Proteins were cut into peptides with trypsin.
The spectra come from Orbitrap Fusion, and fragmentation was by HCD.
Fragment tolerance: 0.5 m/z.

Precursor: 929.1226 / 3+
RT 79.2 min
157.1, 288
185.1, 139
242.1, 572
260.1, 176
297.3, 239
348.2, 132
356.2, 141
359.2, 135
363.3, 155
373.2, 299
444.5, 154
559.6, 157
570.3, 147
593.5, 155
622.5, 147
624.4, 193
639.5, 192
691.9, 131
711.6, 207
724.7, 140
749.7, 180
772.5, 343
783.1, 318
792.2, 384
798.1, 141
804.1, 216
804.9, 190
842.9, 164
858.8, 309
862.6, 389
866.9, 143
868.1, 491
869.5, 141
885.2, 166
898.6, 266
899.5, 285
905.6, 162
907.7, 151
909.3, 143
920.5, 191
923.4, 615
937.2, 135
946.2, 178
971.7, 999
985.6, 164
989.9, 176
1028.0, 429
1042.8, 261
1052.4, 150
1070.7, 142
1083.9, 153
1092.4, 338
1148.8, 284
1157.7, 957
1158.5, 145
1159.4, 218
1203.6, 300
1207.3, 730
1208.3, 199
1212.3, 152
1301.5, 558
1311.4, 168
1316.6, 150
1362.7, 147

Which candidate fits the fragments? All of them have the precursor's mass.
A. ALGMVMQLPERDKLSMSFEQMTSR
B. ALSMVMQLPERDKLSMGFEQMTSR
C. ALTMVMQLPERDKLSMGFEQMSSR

A, sequence ALGMVMQLPERDKLSMSFEQMTSR. Compare the matched b and y ions: 20 for A, 9 for B and 5 for C.

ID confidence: 0.99
Fragment ions: y16^2+ 971.7; y19^2+ 1157.7; y20^2+ 1207.3; b3 242.1; y22^2+ 1301.5; y22^3+ 868.1; y17^2+ 1028.0; b14^2+ 792.2; y19^3+ 772.5; y18^2+ 1092.4; b14-H2O^2+ 783.1; y14^2+ 858.8; y10 1203.6; b4 373.2; a2 or y1-H2O 157.1; y7 898.6; y8 985.6; y23^3+ 905.6; y3 363.3; b21^2+ 1212.3; y11 1316.6; y5 622.5; b10 1070.7; b2 185.1